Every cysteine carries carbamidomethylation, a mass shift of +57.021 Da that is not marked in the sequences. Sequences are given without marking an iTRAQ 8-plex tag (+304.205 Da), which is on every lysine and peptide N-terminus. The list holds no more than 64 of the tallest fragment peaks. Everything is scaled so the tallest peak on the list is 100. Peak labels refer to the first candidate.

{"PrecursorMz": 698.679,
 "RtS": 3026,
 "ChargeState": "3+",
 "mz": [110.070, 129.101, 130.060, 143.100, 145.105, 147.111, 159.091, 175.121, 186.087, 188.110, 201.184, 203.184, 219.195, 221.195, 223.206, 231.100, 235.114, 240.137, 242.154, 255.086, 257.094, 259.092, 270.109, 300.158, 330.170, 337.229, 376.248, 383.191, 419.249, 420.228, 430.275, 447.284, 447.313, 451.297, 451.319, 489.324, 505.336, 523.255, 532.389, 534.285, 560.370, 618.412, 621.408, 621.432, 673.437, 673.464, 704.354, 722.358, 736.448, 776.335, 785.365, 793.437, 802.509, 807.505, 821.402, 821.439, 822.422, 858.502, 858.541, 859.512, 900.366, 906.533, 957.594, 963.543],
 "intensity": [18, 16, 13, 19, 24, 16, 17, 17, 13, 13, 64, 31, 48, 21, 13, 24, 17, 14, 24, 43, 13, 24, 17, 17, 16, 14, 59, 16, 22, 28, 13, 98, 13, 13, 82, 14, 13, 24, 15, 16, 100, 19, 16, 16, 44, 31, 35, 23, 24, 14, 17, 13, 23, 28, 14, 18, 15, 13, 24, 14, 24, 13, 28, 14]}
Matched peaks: y1 +R (175.12) | y4 +SFN (523.26) | y6 +FD (785.37) | b2 +DN (534.29) | b4 +TS (722.36) | b5 +V (821.44) | b4-H2O (704.35) | a5 (793.44)
Interpretation: DNTSVIFLDFDSFNR
Certainty: strong
Alternative assignments: none found
Intensity explained: 10% | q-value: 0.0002 | Precursor neutral mass: 2093.015 Da | Order not fixed by the main ion series: D1-N2, T3-S4, I6-D9, F10-D11, S12-N14

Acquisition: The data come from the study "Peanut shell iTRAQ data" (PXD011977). Organism: Arachis hypogaea. Conditions of this sample: run type: fraction series; material: shell; extract: high-pH reversed-phase peptide fraction; itraq channels: mixed treatment conditions. Enzyme: trypsin. Mass spectrometer used: TripleTOF 5600.